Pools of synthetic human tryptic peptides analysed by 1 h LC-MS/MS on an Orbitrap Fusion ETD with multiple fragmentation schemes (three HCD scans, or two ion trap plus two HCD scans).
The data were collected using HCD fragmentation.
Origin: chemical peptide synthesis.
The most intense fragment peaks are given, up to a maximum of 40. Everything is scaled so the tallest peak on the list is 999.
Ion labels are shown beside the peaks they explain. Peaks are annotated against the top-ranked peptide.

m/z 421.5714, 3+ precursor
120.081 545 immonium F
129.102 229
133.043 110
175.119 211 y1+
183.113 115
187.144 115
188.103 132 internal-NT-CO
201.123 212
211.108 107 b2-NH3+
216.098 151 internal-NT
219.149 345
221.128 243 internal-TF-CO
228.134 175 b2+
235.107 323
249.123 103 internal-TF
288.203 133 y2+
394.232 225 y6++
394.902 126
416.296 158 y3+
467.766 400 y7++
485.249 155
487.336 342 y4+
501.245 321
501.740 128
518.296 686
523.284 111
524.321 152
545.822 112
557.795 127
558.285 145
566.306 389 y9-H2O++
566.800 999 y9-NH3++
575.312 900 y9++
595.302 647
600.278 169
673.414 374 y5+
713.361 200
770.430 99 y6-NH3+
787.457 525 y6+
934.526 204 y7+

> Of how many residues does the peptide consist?
The peptide is 10 residues long.

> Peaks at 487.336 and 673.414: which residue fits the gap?
The two peaks differ by 186.078; this matches tryptophan (W), residue mass 186.079.

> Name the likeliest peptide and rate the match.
{"INTFNWAKIR": "99%"}

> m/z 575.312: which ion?
At m/z 575.312 the ion is y9++, which denotes the last 9 residues (NTFNWAKIR), charge 2+.

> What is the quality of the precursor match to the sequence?
The computed m/z is 421.5717; the error is therefore -0.6 ppm.

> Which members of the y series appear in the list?
y1, y2, y3, y4, y5, y6, y7 and y9.